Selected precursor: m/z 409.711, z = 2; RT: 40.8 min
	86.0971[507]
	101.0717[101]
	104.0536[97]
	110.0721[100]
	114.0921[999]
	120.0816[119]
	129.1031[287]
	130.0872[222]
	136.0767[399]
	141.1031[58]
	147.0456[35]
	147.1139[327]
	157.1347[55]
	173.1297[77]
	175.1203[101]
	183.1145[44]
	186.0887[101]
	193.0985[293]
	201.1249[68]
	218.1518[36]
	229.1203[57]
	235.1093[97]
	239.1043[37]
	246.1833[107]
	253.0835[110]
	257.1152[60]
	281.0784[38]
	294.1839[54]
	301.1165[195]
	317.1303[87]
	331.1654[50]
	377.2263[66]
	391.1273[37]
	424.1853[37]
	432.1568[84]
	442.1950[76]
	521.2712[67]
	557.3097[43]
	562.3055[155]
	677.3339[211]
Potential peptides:
1. [+42.0106]-VDGQMVK: 0.85
Modifications: acetylation on the N-terminus; Molecular formula: C34H59N9O12S; Calculated mass: 817.4004 Da; Intensity explained: 58%; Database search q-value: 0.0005; Neutral mass: 817.407 Da; Order not fixed by the main ion series: G3-Q4
Annotated peaks:
| m/z | ion |
|---|---|
| 147.1139 | y1+ |
| 246.1833 | y2+ |
| 377.2263 | y3+ |
| 562.3055 | y5+ |
| 677.3339 | y6+ |
| 257.1152 | b2+ |
| 442.1950 | b4+ |
| 129.1031 | y1-H2O+ |
| 130.0872 | y1-NH3+ |
| 239.1043 | b2-H2O+ |
| 424.1853 | b4-H2O+ |
| 114.0921 | a1+ |
| 229.1203 | a2+ |
| 186.0887 | internal GQ |
| 301.1165 | internal DGQ |
| 317.1303 | internal GQM |
| 432.1568 | internal DGQM |
| 101.0717 | immonium Q |
| 104.0536 | immonium M |

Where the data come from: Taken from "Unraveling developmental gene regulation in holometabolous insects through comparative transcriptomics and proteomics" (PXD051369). Organism of origin: Bombyx mori. Digestion was done with trypsin. The peptide ions were fragmented by HCD; the mass spectrometer was Orbitrap Exploris 480.